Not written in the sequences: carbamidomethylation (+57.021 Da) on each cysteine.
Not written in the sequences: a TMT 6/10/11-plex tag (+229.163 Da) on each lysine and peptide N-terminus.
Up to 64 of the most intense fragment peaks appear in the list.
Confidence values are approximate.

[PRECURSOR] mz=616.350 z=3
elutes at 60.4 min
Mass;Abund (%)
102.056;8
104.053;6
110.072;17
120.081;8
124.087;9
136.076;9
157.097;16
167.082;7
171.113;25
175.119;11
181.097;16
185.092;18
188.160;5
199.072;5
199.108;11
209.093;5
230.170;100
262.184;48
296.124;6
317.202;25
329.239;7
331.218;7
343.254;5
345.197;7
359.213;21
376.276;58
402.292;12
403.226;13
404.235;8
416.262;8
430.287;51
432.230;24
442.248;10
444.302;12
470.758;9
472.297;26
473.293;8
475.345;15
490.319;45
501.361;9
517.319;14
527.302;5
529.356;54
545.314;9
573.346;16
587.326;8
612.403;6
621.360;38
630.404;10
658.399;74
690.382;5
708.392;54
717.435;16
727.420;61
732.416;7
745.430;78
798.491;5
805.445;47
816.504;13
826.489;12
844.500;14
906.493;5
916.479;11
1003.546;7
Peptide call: SLVESVPTPSMNK [confident]
Modified residues: only the fixed ones | Elemental formula: C75[13C]8H141N17[15N]2O25S | Calculated mass: 1846.0276 Da | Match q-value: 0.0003 | Source protein: Inorganic pyrophosphatase 2, mitochondrial (Ppa2, Q91VM9) | Residues: 304-316 | Order not fixed by the main ion series: none
Assigned peaks: immonium E at 102.056; immonium M at 104.053; PS-CO internal at 157.097; PS-H2O internal at 167.082; PT-CO internal at 171.113; PT-H2O internal at 181.097; PS internal at 185.092; PT internal at 199.108; whole tag at 230.170; b1 at 317.202; y1 at 376.276; a2 at 402.292; y5++ at 403.226; b2 at 430.287; y2-NH3 at 473.293; y2 at 490.319; a3 at 501.361; b3 at 529.356; y3 at 621.360; a4 at 630.404; b4 at 658.399; y4-H2O at 690.382; y4 at 708.392; a5 at 717.435; b5-H2O at 727.420; b5 at 745.430; y5 at 805.445; a6 at 816.504; b6-H2O at 826.489; b6 at 844.500; y6 at 906.493; y7 at 1003.546

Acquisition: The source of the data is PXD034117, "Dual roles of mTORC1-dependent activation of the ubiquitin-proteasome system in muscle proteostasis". The sample derives from Mus musculus. Recorded for this sample: material: skeletal muscle. Digested with trypsin. Tandem mass spectra were obtained on Q Exactive HF.